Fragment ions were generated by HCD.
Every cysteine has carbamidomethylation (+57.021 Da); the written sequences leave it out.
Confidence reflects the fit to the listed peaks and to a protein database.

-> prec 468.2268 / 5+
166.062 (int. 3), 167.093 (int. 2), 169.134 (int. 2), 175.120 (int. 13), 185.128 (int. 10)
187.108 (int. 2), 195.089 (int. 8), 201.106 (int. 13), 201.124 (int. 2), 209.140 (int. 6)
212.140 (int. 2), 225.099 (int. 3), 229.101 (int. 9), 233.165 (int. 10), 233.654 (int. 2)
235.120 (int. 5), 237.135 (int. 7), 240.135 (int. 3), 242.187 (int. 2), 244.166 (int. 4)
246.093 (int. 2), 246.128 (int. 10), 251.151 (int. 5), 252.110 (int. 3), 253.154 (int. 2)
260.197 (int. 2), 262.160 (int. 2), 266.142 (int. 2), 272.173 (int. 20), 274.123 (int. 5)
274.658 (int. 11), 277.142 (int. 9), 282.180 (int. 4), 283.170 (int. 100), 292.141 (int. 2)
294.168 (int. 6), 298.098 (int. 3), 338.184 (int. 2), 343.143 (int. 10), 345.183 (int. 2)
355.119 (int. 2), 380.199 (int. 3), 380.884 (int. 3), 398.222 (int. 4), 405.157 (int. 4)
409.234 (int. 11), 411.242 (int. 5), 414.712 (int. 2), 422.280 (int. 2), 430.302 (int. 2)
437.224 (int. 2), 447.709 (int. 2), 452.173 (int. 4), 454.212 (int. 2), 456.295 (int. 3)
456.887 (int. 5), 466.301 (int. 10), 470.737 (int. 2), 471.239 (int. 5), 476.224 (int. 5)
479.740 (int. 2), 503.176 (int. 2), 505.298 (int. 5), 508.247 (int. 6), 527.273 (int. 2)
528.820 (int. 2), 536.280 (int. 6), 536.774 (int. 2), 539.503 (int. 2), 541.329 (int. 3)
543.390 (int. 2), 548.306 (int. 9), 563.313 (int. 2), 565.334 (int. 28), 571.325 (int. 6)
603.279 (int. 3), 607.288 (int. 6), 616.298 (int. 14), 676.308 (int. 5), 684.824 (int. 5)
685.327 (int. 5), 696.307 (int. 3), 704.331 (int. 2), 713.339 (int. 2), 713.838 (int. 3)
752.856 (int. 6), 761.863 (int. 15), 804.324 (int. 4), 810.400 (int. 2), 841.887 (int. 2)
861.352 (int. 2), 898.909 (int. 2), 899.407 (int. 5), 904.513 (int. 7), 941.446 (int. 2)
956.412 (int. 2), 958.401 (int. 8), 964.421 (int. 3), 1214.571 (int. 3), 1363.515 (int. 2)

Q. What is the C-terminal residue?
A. Arginine [R].

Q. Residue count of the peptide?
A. It contains 19 residues.

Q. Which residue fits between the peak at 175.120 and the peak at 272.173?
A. Spacing 97.053 -> proline (P), residue mass 97.053.

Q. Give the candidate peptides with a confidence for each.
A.
#1 ALKPMNCPGHCLMFDHRPR: 0.99

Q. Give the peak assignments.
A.
  283.170 y4 2+
  565.334 y4
  272.173 y2
  761.863 y12 2+
  616.298 y9 2+
  201.106 PM-CO internal
  175.120 y1
  274.658 y4-NH3 2+
  185.128 b2
  246.128 CL-CO internal
  343.143 PMN internal
  229.101 PM internal
  548.306 y4-NH3
  195.089 GH internal
  294.168 HR internal
  752.856 y12-H2O 2+
  607.288 y9-H2O 2+
  508.247 y12 3+
  536.280 y8 2+
  685.327 y10 2+ isotope
  274.123 CL internal
  684.824 y10 2+
  471.239 KPMN internal
  676.308 y10-NH3 2+
  456.887 y10 3+
  452.173 CPGH internal
  964.421 y15 2+
  713.838 y11 2+ isotope
  298.098 HC internal
  1214.571 y9-NH3
  713.339 y11 2+
  292.141 PGH internal
  941.446 y7-NH3
  810.400 y6-NH3
  479.740 y7 2+
  167.093 GH-CO internal
  704.331 y11-H2O 2+
  355.119 GHC internal
  242.187 LK internal
  898.909 y14 2+
  262.160 b5-H2O 2+
  470.737 y7-H2O 2+
  841.887 y13 2+
  527.273 y8-H2O 2+
  246.093 MN internal
  503.176 PMNC internal

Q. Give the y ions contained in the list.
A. y1, y2, y4, y7, y8, y9, y10, y11, y12, y13, y14 and y15.